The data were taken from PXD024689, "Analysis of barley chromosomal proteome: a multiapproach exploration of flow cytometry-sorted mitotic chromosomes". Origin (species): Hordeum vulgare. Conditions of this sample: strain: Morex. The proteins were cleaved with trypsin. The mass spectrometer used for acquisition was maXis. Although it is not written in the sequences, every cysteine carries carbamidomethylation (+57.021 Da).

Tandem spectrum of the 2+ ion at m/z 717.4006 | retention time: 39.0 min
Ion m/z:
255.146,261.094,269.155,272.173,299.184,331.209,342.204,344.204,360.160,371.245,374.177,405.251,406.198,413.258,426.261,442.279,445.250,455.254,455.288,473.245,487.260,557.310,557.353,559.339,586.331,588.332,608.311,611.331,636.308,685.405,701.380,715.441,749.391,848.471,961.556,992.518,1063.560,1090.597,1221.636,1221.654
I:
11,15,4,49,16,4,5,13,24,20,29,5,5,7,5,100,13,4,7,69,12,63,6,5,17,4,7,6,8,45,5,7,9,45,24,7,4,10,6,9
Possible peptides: {"IVMELYKDAVPR": 0.99}
Formula: C65H108N16O18S
Theoretical neutral mass: 1432.7748 Da
Precursor error: +8.2 ppm
Share of listed intensity explained: 84%
Organism: Hordeum vulgare
Observed mass: 1432.787 Da
Order not fixed by the main ion series: I1-V2, P11-R12
What each peak is: 272.173 y2+ +PR, 371.245 y3+ +V, 442.279 y4+ +A, 557.310 y5+ +D, 685.405 y6+ +K, 848.471 y7+ +Y, 961.556 y8+ +L, 1090.597 y9+ +E, 1221.636 y10+ +M, 611.331 y10++, 344.204 b3+ +IVM, 473.245 b4+ +E, 586.331 b5+ +L, 749.391 b6+ +Y, 992.518 b8+ +KD, 1063.560 b9+ +A, 255.146 y2-NH3+, 445.250 a4+, 261.094 internal-ME, 360.160 internal-VME, 374.177 internal-MEL, 405.251 internal-LYK, 406.198 internal-ELY